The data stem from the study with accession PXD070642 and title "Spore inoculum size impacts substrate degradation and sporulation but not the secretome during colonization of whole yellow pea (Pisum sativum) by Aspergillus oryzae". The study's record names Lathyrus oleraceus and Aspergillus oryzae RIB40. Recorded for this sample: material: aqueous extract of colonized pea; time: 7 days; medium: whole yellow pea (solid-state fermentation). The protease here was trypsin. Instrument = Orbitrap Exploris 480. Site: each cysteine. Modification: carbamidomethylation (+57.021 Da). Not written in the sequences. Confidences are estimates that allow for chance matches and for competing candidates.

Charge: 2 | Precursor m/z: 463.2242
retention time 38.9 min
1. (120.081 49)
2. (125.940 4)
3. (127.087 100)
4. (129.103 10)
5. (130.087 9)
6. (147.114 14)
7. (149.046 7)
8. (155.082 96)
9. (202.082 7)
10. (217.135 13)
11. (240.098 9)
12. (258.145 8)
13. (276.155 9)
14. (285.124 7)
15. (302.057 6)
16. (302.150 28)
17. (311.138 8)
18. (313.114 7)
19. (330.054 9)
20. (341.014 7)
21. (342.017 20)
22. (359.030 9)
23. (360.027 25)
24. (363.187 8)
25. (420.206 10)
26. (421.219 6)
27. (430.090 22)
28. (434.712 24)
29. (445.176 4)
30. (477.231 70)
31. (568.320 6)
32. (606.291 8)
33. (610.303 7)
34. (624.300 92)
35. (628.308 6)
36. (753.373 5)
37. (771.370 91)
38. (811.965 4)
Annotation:
- Imm-F, 120.081
- a2, 127.087
- y1-H2O, 129.103
- y1-NH3, 130.087
- y1, 147.114
- b2, 155.082
- internal-GGS, 202.082
- y2-H2O, 258.145
- y2, 276.155
- b3, 302.150
- y3, 363.187
- y4, 420.206
- y8^2+, 434.712
- y5, 477.231
- y6-H2O, 606.291
- y6, 624.300
- y7, 771.370
Peptide matches:
  GPFFGGSEK: 99%
Modifications: none; Molecular formula: C43H60N10O13; Cleavages seen: 8 of 8; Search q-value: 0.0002; Protein match: DNA, SC103 (AO090103000485, Q2TXX0); Position in protein: 153-161; Taxon: Aspergillus oryzae; Measured neutral mass: 924.434 Da; Residues the ladder does not order: none